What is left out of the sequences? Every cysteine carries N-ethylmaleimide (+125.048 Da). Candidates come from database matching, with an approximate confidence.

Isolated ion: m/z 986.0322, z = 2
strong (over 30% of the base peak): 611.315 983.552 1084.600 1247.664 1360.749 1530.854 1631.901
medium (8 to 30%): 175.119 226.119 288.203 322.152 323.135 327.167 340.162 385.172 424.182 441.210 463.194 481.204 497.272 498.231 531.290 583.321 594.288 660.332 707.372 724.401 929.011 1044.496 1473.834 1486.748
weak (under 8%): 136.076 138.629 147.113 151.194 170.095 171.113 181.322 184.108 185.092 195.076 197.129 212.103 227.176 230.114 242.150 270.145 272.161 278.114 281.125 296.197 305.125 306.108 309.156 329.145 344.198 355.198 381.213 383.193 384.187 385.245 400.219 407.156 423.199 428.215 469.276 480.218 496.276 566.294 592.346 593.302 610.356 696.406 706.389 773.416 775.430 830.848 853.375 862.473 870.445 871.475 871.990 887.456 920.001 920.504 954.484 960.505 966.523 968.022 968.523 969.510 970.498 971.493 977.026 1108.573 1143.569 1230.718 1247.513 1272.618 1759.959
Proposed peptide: NPQTGLIYTPLIENEIR
Conf.: 0.99
PTMs: none; Chemical formula: C88H143N23O28; Theoretical neutral mass: 1970.0473 Da; Mass error: +1.3 ppm; Matched intensity: 81%; Backbone bonds with an ion: 14 of 16; Source protein: Nuclear pore membrane glycoprotein 210 (Gp210, A1Z6H7); Protein's organism: Drosophila melanogaster; Measured neutral mass: 1970.050 Da; Order taken from the database: P10-L11, N14-E15
Matched peaks: Y immonium (136.076) | int GL (171.113) | y(1) (175.119) | a(2) (184.108) | b(2)-NH3 (195.076) | b(2) (212.103) | int PQ (226.119) | int LI (227.176) | int QT (230.114) | int TGL (272.161) | y(2) (288.203) | int PQT-H2O (309.156) | b(3)-H2O (322.152) | b(3)-NH3 (323.135) | int PQT (327.167) | b(3) (340.162) | int PQTG (384.187) | int TGLI (385.245) | y(3)-NH3 (400.219) | b(4)-H2O (423.199) | b(4)-NH3 (424.182) | b(4) (441.210) | b(5)-H2O (480.218) | b(5)-NH3 (481.204) | int PQTGL (497.272) | b(5) (498.231) | y(4) (531.290) | a(6) (583.321) | b(6)-H2O (593.302) | b(6)-NH3 (594.288) | int PQTGLI (610.356) | b(6) (611.315) | y(5) (660.332) | a(7) (696.406) | b(7)-H2O (706.389) | b(7)-NH3 (707.372) | b(7) (724.401) | y(6) (773.416) | y(15)-H2O 2+ (871.475) | b(8) (887.456) | y(16)-H2O 2+ (920.001) | y(16)-NH3 2+ (920.504) | y(16) 2+ (929.011) | y(8)-NH3 (966.523) | b(9)-H2O (970.498) | b(9)-NH3 (971.493) | p-H2O 2+ (977.026) | y(8) (983.552) | y(9) (1084.600) | y(10) (1247.664) | y(11) (1360.749) | y(12) (1473.834) | y(13) (1530.854) | y(14) (1631.901) | y(15) (1759.959)

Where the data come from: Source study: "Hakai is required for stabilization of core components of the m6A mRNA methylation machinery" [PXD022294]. Sample organism: Drosophila melanogaster. Conditions of this sample: strain: S2R+; material: cells; genotype: control knockdown (lacZ dsRNA). Enzymatic digestion was performed using trypsin. Which instrument and fragmentation? Q Exactive Plus and HCD.